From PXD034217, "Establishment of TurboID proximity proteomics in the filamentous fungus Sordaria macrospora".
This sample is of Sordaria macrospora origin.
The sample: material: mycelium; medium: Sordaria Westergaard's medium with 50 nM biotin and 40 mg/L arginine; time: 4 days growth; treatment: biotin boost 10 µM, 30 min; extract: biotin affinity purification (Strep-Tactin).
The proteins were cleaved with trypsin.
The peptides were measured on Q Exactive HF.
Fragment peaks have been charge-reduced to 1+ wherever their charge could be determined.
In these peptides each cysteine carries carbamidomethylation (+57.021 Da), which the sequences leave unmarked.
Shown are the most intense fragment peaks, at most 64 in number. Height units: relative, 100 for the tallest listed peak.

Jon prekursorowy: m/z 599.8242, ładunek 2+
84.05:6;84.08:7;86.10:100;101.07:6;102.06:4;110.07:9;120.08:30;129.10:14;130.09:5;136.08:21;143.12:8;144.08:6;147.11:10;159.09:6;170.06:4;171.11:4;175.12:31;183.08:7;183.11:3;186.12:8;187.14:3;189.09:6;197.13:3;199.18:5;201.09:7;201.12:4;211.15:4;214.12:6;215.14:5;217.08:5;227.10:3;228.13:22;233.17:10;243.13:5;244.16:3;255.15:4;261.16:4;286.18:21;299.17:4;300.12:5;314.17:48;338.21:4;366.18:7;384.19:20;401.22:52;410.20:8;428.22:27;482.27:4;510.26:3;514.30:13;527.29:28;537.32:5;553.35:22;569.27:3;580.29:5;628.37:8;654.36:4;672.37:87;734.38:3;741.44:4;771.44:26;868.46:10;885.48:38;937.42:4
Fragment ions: y1 +R (175.12), y3 +PE (401.22), y4 +I (514.30), y6 +AS (672.37), y7 +V (771.44), y8 +N (885.48), b2 +(+27.99)-TA (201.09), b3 +L (314.17), b4 +N (428.22), b5 +V (527.29), y3-NH3 (384.19), y6-H2O (654.36), y8-NH3 (868.46), b2-H2O (183.08), b4-H2O (410.20), b5-NH3 (510.26), a1 (102.06), a3 (286.18), internal VA-CO (143.12), internal VA (171.11), internal SI-H2O (183.11), internal NV-CO (186.12), internal SI (201.12), internal IP (211.15), internal NV (214.12), internal PE (227.10), internal LN (228.13), internal ALN (299.17), immonium E-H2O (84.05), immonium L/I (86.10)
Proposed sequence: (+27.99)-TALNVASIPER [85%]
Chemical formula: C51H87N15O18; Monoisotopic mass: 1197.6354 Da; Backbone bonds with an ion: 7 of 10; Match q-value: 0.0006; Protein: Glutamate dehydrogenase (SMACR_07546, A0A8S9A0U9); Residues: 35-45